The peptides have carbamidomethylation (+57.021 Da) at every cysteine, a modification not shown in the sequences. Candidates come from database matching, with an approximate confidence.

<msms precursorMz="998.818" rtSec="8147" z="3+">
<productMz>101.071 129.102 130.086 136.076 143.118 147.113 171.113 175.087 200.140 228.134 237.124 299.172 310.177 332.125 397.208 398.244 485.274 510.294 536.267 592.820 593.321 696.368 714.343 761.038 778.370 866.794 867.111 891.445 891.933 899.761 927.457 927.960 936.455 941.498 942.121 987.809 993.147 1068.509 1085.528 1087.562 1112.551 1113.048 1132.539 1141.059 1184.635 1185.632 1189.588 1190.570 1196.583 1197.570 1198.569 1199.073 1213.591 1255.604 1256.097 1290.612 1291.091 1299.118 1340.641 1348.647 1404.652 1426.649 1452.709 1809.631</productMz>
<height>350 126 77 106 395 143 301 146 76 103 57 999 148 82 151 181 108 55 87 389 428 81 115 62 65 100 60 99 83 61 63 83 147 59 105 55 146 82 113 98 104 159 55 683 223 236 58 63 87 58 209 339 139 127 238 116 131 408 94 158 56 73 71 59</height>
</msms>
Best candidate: GIQVSNN[+0.9840]GPCLGSRKPDQPYEWLSYK (prob. 95%)
PTMs: deamidation on N7; Intensity explained: 67%; Cleavages seen: 15 of 25; Source protein: Long-chain-fatty-acid--CoA ligase 1 (ACSL1, P33121); Location: 99-124; Observed mass: 2993.432 Da; Order not shown by the fragments: G1-I2, N6-N7, P9-L11, S13-D17, P19-E21
Labelled peaks: 101.071 (imm Q) | 129.102 (y1-H2O) | 130.086 (y1-NH3) | 136.076 (imm Y) | 143.118 (a2) | 147.113 (y1) | 171.113 (b2) | 200.140 (int(QV-CO)) | 228.134 (int(QV)) | 299.172 (b3) | 310.177 (y2) | 397.208 (y3) | 398.244 (b4) | 485.274 (b5) | 510.294 (y4) | 696.368 (y5) | 714.343 (b7) | 891.445 (b17²⁺) | 927.457 (y15²⁺) | 927.960 (y15²⁺ M+1) | 942.121 (y24³⁺) | 993.147 (precursor-NH3³⁺) | 1068.509 (y8-NH3) | 1085.528 (y8) | 1112.551 (y18²⁺) | 1113.048 (y18²⁺ M+1) | 1132.539 (y19-NH3²⁺) | 1141.059 (y19²⁺) | 1189.588 (y20-H2O²⁺) | 1196.583 (y9-NH3) | 1198.569 (b12) | 1213.591 (y9) | 1255.604 (y21²⁺) | 1256.097 (y21²⁺ M+1) | 1290.612 (b23-H2O²⁺) | 1299.118 (y22²⁺) | 1348.647 (y23²⁺)

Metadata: Source organism: Homo sapiens. The digesting enzyme was trypsin. Spectra were acquired by HCD fragmentation.